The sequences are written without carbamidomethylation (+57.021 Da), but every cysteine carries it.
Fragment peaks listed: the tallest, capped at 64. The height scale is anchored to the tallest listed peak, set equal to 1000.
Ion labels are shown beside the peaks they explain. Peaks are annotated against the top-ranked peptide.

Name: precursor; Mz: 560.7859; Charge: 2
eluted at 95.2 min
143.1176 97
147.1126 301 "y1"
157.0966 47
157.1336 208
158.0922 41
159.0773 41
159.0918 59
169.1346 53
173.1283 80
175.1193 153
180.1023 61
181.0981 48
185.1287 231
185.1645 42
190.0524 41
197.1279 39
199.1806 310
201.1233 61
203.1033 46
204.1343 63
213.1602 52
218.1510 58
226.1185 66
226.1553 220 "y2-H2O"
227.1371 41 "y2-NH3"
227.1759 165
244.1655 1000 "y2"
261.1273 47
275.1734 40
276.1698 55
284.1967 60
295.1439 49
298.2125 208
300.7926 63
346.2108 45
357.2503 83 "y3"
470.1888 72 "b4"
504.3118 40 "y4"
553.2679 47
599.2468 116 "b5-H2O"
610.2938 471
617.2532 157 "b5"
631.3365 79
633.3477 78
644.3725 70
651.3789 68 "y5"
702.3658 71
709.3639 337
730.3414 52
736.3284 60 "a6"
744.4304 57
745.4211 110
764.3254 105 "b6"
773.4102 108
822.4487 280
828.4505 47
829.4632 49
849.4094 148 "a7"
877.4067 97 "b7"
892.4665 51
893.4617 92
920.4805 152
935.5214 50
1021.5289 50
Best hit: [-17.0265]-QDDKFFLPK
Est. probability: 99%
PTMs: cyclisation to pyroglutamate on the N-terminus
Chemical formula: C54H77N11O15
Calculated monoisotopic mass: 1119.5601 Da
Error: -2.5 ppm
Matched intensity: 34%
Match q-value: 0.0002
Protein's organism: Rattus norvegicus
Observed mass: 1119.557 Da
Residues whose order the peaks leave open: Q1-K4

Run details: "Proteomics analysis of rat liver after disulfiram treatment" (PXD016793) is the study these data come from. The sample is from Rattus norvegicus. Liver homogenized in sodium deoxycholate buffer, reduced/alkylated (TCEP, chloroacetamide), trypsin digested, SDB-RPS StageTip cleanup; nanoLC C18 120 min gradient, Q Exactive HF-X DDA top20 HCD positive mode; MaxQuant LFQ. Sample details: strain: Sprague-Dawley; material: liver; treatment: disulfiram; dose: 100 mg/kg body weight; medium: standard diet; time: 12 weeks. Protein cleavage by trypsin. The spectra were recorded with HCD fragmentation.